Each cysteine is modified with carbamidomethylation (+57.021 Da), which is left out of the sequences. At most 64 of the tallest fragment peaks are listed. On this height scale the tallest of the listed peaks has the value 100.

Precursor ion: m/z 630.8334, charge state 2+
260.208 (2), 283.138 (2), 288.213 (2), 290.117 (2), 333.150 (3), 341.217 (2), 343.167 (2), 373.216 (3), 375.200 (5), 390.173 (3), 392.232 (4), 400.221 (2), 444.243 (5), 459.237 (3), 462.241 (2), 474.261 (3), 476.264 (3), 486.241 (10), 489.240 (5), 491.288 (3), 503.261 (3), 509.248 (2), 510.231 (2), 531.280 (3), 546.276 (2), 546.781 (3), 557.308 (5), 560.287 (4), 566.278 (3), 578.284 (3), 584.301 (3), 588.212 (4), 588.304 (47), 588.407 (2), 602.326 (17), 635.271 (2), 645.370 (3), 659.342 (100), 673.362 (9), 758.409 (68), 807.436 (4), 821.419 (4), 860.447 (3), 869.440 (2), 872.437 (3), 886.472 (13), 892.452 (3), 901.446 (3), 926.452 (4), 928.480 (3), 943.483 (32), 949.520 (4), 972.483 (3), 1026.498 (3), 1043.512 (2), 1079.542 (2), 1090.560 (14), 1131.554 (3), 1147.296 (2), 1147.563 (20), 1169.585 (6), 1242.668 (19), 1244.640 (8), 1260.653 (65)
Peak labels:
474.261 → y6+
531.280 → y7+
588.304 → y8+
659.342 → y9+
758.409 → y10+
886.472 → y11+
943.483 → y12+
1090.560 → y13+
1147.563 → y14+
375.200 → b4+
503.261 → b5+
602.326 → b6+
673.362 → b7+
901.446 → b11+
972.483 → b12+
1043.512 → b13+
400.221 → y5-NH3+
869.440 → y11-NH3+
926.452 → y12-NH3+
486.241 → b5-NH3+
1026.498 → b13-NH3+
645.370 → a7+
1260.653 → prec+
390.173 → GFGQ internal
Ranking: {"LGFGQVAGGGGAAAK": "99%"}
Modifications: none; Precursor error: -7.9 ppm; Share of listed intensity explained: 76%; Backbone bonds with an ion: 12 of 14; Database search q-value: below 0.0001; Protein: Arf-GAP domain-containing protein (PDIGIT_LOCUS10279, A0A9W4UJL5); Location: 336-350; Species: Periconia digitata; Observed mass: 1259.652 Da; Order not shown by the fragments: A14-K15

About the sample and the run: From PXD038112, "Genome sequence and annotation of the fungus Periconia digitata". In terms of species, the sample is from Periconia digitata. Sample details: strain: Y3 (CNCM I-4278); material: mycelium. The proteins underwent trypsin digestion. Acquisition instrument: timsTOF Pro.